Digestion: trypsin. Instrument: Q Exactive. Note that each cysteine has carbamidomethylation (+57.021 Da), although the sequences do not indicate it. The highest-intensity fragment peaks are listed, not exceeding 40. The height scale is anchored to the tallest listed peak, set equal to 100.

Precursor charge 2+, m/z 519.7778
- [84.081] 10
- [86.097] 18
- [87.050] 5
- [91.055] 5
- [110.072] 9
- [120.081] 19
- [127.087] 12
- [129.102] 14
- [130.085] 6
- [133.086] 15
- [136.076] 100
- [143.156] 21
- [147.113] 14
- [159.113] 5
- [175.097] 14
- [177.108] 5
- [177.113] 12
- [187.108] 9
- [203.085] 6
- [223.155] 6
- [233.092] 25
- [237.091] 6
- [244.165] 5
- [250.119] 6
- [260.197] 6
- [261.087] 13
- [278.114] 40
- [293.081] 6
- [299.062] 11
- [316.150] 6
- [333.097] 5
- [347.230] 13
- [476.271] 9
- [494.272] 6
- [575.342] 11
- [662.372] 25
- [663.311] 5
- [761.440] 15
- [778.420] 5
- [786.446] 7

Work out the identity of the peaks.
{"147.113": "y1 +K", "260.197": "y2 +L", "347.230": "y3 +S", "476.271": "y4 +E", "575.342": "y5 +V", "662.372": "y6 +S", "761.440": "y7 +V", "278.114": "b2 +YN", "129.102": "y1-H2O", "130.085": "y1-NH3", "261.087": "b2-NH3", "250.119": "a2", "159.113": "internal VS-CO", "187.108": "internal VS", "316.150": "internal SVE", "84.081": "imm K-NH3", "86.097": "imm L/I", "136.076": "imm Y"}

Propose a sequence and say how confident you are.
YNVSVESLK
Confidence: secure

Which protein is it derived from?
LysM domain-containing protein (LOC112295277, A0A2K1J1Z0, Physcomitrium patens), residues 289 to 297 (shared; other genes: 1).

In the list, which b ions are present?
b2.

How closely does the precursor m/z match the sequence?
Computed m/z 519.7769, giving +1.7 ppm error.

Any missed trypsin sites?
Zero.